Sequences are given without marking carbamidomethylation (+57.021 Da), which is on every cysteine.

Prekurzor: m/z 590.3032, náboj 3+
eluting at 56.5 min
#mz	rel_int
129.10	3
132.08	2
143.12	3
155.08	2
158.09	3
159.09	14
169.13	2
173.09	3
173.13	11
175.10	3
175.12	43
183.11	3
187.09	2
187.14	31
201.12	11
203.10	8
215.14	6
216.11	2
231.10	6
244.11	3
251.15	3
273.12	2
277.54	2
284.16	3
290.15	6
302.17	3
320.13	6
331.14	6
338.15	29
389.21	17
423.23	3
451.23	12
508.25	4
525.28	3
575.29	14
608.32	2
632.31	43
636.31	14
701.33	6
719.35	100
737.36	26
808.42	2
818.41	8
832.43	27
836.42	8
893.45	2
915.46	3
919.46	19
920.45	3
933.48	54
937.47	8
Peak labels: y1 +R = 175.12; y2 +D = 290.15; y3 +V = 389.21; y4 +W = 575.29; y5 +G = 632.31; y6 +S = 719.35; y7 +L = 832.43; y8 +T = 933.48; b3 +AEH = 338.15; b4 +I = 451.23; b5 +G = 508.25; b6 +Q = 636.31; b7 +T = 737.36; b8 +V = 836.42; b9 +T = 937.47; y1-NH3 = 158.09; y2-NH3 = 273.12; y6-H2O = 701.33; y8-H2O = 915.46; b3-H2O = 320.13; b8-H2O = 818.41; b9-H2O = 919.46; b9-NH3 = 920.45; a2 = 173.09; a4 = 423.23; int(TV-CO) = 173.13; int(TV-H2O) = 183.11; int(TL-CO) = 187.14; int(TV) = 201.12; int(TL) = 215.14; int(GW-CO) = 216.11; int(GW) = 244.11; int(HI) = 251.15; int(TVT-H2O) = 284.16; int(TVT) = 302.17; int(SGW) = 331.14; immonium W = 159.09
Ranking:
1) AEHIGQTVTLSGWVDR	almost certain
Modified residues: none; Formula: C77H121N23O25; Calculated mass: 1767.8904 Da; Explained intensity: 93%; Bond coverage: 13 of 15; Observed mass: 1767.888 Da

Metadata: Organism: Microbacterium sp. The digestion used trypsin. Acquisition was done on Q Exactive HF.